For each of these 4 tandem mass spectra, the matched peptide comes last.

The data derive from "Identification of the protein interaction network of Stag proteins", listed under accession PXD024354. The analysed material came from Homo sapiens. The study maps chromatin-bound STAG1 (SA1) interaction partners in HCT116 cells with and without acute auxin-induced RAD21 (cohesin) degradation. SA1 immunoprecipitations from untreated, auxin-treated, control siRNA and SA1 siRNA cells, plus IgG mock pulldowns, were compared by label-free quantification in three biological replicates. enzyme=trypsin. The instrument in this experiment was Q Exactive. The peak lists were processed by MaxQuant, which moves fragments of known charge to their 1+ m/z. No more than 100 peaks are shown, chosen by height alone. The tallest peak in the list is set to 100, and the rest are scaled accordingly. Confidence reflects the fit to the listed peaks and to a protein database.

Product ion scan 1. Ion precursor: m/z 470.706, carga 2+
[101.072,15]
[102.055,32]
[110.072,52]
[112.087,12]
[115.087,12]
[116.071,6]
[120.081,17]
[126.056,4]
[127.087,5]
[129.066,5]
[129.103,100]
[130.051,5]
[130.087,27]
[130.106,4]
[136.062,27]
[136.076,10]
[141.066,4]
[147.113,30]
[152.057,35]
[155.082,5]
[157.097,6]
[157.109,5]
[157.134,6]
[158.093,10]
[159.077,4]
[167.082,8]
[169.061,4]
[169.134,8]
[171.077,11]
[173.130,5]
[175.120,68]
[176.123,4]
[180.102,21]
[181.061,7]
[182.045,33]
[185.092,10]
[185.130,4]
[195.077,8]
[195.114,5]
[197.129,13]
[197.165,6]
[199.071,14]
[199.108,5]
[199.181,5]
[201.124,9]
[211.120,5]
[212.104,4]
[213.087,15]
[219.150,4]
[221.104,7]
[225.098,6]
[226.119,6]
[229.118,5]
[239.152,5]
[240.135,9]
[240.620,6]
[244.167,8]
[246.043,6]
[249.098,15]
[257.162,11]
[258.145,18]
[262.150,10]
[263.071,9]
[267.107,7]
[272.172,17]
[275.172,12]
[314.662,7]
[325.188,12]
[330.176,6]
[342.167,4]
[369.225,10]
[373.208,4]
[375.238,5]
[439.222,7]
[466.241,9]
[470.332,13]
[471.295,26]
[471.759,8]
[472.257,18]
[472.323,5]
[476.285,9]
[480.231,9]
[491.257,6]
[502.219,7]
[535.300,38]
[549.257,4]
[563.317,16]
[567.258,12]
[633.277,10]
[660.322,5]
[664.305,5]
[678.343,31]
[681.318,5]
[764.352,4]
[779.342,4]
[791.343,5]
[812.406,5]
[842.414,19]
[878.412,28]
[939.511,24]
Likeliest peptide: DM[Oxidation]DSTLSR
How sure: highly likely, 90%
Next best: none found
Explained intensity: 15%
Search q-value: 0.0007
Source protein: Protein ECT2 (ECT2, Q9H8V3)
Residues: 818-825
Matched peaks: 112.087 imm. R-NH3, 157.109 y1-H2O, 158.093 y1-NH3, 175.120 y1, 176.123 y1 isotope, 199.071 b2-CH4SO, 262.150 y2, 263.071 b2, 375.238 y3, 476.285 y4, 563.317 y5, 678.343 y6

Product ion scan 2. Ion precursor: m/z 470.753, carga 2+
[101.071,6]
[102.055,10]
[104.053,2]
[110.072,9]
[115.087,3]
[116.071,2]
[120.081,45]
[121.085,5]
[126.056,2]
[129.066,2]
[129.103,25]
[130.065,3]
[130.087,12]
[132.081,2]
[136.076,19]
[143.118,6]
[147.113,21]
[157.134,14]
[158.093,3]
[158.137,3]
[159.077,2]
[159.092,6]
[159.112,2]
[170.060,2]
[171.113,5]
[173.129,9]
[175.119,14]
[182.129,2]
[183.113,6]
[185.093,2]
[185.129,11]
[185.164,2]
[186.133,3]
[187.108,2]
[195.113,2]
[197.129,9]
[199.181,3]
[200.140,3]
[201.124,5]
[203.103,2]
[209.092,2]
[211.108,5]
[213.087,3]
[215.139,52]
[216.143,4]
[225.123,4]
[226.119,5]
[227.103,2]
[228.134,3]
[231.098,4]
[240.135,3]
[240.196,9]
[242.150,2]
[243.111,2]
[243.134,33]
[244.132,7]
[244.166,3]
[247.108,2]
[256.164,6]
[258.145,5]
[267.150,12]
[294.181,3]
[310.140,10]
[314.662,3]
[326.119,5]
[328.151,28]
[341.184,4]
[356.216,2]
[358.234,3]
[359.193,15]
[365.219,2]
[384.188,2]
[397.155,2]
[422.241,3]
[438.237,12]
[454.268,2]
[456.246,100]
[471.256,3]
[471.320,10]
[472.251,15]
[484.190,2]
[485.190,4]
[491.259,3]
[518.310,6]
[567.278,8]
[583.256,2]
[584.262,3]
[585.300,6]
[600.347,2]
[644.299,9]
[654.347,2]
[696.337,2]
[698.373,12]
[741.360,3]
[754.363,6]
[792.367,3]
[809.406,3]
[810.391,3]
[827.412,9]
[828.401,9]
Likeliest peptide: IELEPPDK
How sure: almost certain, 99%
Next best: none found
Explained intensity: 46%
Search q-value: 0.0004
Source protein: HEAT repeat-containing protein 1 (HEATR1, Q9H583)
Residues: 1163-1170
Matched peaks: 102.055 imm. E, 129.103 y1-H2O, 130.087 y1-NH3, 147.113 y1, 185.093 internal PD-CO, 195.113 internal PP, 209.092 internal EP-H2O, 213.087 internal PD, 215.139 a2, 216.143 a2 isotope, 225.123 b2-H2O, 227.103 internal EP, 243.134 b2, 244.132 y2-H2O, 310.140 internal PPD, 341.184 y3-H2O, 356.216 b3, 359.193 y3, 438.237 y4-H2O, 456.246 y4, 567.278 y5-H2O, 698.373 y6, 809.406 y7-H2O, 810.391 y7-NH3, 827.412 y7

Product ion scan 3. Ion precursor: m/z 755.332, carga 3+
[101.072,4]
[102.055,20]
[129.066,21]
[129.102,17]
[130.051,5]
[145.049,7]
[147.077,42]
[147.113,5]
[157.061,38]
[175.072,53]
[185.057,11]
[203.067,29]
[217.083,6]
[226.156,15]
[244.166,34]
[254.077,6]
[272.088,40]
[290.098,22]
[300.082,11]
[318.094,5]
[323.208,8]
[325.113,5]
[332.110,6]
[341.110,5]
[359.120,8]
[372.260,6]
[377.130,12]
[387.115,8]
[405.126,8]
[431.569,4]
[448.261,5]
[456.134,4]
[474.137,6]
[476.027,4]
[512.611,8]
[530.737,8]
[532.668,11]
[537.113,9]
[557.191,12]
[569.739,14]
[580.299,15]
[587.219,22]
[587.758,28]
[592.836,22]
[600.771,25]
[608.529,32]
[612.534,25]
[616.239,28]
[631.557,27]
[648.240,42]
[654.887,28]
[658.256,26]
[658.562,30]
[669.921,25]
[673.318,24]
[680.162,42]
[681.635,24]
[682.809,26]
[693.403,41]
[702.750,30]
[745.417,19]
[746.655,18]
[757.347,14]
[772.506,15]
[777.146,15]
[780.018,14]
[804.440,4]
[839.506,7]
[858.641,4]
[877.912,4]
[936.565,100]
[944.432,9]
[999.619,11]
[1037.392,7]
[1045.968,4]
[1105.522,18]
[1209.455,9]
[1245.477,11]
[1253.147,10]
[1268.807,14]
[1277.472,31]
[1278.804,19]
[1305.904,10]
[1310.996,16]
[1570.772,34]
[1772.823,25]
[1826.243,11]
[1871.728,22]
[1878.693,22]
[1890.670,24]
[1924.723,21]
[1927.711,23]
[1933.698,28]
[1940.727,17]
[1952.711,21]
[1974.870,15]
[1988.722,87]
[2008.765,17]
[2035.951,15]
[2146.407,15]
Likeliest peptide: SSDSDSDSSSEDEPPKNQKPK
How sure: almost certain, 99%
Next best: none found
Explained intensity: 31%
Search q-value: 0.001
Source protein: Nucleolar and coiled-body phosphoprotein 1 (NOLC1, Q14978)
Residues: 166-186
Matched peaks: 101.072 imm. Q, 102.055 imm. E, 129.102 y1-H2O, 147.077 a2, 147.113 y1, 157.061 b2-H2O, 175.072 b2, 226.156 y2-H2O, 244.166 y2, 272.088 b3-H2O, 290.098 b3, 300.082 internal DSD-H2O, 318.094 internal DSD, 323.208 internal PPK, 332.110 internal SED, 359.120 b4-H2O, 372.260 y3, 377.130 b4, 405.126 internal SDSD, 693.403 internal PPKNQK, 839.506 y7, 877.912 y16-H2O^2, 936.565 y8, 944.432 y17^2, 1570.772 y14, 1772.823 y16, 1974.870 y18

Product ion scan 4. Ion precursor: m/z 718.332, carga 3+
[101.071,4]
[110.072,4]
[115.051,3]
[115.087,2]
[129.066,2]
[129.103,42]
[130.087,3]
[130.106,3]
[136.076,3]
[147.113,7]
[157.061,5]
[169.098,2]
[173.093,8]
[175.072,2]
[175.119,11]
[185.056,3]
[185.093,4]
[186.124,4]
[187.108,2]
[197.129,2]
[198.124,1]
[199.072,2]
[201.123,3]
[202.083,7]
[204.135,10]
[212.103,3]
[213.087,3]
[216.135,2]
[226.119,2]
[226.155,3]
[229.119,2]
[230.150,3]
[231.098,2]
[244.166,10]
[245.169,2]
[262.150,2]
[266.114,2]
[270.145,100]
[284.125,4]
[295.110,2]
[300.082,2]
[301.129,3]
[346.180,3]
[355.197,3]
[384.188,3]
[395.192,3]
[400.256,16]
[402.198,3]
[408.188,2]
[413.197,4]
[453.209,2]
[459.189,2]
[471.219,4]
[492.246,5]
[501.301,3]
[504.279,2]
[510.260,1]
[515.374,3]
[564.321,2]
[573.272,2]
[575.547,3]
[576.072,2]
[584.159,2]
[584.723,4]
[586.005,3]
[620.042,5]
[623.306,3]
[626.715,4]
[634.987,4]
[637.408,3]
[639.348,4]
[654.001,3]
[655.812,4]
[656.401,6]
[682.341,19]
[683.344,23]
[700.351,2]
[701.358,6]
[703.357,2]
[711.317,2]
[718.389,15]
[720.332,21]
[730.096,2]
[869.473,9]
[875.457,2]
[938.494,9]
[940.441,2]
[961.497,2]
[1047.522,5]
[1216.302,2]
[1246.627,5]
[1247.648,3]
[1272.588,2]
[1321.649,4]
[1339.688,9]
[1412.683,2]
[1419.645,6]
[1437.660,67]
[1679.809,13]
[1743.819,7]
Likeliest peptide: SNDSETSSVAQSGSESKVEPK
How sure: highly likely, 90%
Next best: none found
Explained intensity: 15%
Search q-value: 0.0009
Matched peaks: 101.071 imm. Q, 129.103 y1-H2O, 130.087 y1-NH3, 130.106 y1-H2O isotope, 147.113 y1, 185.056 b2-NH3, 187.108 y3^2, 202.083 b2, 226.155 y2-H2O, 244.166 y2, 245.169 y2 isotope, 300.082 b3-NH3, 355.197 y3-H2O, 1246.627 y12